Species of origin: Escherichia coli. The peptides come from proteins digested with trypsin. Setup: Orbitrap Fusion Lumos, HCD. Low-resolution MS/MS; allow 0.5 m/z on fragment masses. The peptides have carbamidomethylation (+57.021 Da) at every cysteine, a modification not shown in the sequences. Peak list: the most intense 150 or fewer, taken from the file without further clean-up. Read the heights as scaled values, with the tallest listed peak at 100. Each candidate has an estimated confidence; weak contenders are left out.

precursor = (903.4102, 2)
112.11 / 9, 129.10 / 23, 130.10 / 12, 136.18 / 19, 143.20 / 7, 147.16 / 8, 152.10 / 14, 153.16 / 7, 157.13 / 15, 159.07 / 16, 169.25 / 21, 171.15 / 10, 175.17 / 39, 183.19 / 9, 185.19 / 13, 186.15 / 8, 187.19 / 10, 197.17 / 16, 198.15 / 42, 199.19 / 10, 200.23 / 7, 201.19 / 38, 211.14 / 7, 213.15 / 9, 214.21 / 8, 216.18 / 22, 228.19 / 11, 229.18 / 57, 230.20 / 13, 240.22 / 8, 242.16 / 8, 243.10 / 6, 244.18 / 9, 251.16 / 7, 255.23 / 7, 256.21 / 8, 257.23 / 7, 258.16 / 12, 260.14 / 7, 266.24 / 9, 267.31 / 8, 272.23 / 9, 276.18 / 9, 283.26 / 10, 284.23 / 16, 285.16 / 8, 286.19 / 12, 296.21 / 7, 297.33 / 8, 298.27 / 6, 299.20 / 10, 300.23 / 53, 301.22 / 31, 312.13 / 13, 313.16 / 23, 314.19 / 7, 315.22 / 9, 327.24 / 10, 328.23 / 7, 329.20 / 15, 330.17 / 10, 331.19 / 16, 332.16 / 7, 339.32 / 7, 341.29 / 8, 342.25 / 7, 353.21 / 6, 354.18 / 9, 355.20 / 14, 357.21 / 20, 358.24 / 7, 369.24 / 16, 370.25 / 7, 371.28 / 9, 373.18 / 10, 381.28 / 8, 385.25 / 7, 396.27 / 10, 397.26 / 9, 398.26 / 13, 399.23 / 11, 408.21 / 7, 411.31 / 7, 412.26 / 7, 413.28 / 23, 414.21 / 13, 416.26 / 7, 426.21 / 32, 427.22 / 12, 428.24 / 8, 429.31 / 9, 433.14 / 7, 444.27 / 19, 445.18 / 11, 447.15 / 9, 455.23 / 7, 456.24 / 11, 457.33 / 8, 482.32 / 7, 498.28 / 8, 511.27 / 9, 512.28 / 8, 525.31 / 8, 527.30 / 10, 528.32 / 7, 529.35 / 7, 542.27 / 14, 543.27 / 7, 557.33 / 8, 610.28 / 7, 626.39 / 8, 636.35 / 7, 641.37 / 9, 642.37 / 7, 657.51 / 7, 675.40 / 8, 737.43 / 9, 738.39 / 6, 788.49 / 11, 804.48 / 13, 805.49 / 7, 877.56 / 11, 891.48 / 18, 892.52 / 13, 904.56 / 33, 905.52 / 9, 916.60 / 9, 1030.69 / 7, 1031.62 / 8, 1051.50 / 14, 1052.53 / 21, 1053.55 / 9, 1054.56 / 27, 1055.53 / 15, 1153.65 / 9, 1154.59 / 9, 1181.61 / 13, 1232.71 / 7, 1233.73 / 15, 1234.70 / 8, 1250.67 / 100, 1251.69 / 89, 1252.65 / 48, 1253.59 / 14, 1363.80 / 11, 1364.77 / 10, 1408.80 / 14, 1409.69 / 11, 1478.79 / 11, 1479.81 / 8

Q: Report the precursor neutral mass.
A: Neutral mass: 1804.806 Da; formula: (m/z − 1.00728) × 2.

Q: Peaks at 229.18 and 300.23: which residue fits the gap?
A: The match is alanine (A): gap 71.05, residue mass 71.04.

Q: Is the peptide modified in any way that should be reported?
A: No reportable modification.

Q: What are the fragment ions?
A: 175.17 is y1 +R; 636.35 is y4 +WCD; 1051.50 is y9; 229.18 is b2 +DL; 300.23 is b3 +A; 456.24 is b5 +VG; 626.39 is b7 +VA; 157.13 is y1-H2O; 433.14 is y3-NH3; 211.14 is b2-H2O; 381.28 is b4-H2O; 201.19 is a2; 371.28 is a4; 527.30 is a6; 272.23 is a3 or y2-H2O; 737.43 is y5 or b8-H2O; 159.07 is immonium W

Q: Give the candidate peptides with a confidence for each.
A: DLAVGVAEGGAETWCDR, secure

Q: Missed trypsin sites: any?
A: No.

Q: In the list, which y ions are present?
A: y1, y4 and y9.

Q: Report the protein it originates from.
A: 4-alpha-glucanotransferase (malQ, P15977), residues 374 to 390.